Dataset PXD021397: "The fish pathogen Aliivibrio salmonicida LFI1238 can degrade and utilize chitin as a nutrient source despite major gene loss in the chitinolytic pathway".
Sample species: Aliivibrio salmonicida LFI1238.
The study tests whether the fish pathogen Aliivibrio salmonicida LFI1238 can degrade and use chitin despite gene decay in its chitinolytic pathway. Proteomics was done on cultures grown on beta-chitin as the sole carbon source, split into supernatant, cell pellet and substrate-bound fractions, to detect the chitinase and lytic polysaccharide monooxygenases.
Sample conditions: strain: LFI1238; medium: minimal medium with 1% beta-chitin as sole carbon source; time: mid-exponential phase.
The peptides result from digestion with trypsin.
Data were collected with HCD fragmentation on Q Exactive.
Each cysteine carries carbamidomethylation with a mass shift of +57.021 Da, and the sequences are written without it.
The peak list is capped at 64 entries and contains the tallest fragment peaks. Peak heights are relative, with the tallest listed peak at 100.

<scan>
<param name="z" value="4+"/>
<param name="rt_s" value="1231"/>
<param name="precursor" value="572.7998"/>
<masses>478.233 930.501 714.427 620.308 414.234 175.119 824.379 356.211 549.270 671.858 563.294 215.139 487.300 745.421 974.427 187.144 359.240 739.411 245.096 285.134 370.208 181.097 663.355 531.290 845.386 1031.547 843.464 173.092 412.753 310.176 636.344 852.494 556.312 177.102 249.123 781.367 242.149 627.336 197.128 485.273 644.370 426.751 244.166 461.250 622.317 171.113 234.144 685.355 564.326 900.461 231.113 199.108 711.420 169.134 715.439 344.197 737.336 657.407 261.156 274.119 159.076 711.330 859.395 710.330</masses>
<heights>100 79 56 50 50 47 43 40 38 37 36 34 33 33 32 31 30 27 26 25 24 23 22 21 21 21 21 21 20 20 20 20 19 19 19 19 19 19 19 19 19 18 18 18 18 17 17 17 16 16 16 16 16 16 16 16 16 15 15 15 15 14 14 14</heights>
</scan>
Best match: KREEPVLQGFSAPTQAAPM(ox)SK
Certainty: 0.90
Modified residues: oxidation on M19
Formula: C99H162N28O32S
Bonds covered: 8 of 20
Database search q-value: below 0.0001
Organism: Aliivibrio salmonicida
Matched peaks: 234.144 y2 | 478.233 y4 | 549.270 y5 | 620.308 y6 | 739.411 b6 | 370.208 b6++ | 852.494 b7 | 426.751 b7++ | 636.344 b11++ | 671.858 b12++ | 414.234 y4-CH4SO | 485.273 y5-CH4SO | 556.312 y6-CH4SO | 710.330 y14-NH3++ | 627.336 b11-H2O++
Another precursor seems to contribute: ITSEGGIAAGIR, 2+, precursor 572.82. Ions: 175.119 y1 | 215.139 b2 | 487.300 y5 | 657.407 y7 | 714.427 y8 | 843.464 y9 | 930.501 y10 | 1031.547 y11